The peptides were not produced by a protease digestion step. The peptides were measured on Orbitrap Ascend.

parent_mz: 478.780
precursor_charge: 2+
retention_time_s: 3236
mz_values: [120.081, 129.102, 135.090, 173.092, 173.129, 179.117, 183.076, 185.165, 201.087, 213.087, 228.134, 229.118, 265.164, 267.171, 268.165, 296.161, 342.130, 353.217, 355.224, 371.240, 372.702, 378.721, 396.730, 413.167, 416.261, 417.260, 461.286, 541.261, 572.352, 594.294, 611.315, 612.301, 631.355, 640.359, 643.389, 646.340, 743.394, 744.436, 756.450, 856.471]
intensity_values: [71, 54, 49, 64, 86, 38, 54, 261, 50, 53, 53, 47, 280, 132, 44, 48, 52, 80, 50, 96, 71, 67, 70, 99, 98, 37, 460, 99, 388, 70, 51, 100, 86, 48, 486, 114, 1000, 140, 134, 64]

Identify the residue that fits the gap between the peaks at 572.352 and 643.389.
The match is alanine (A): gap 71.037, residue mass 71.037.

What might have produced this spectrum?
EAIAGVLQR
Match probability: 0.99

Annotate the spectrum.
416.261 = y3 | 572.352 = y5 | 643.389 = y6 | 201.087 = b2 | 183.076 = b2-18 | 296.161 = b3-18 | 173.092 = a2 | 228.134 = int AGV

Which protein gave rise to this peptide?
Synaptotagmin-like protein 1 (SYTL1, Q8IYJ3), residues 43 to 51.

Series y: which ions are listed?
y3, y5 and y6.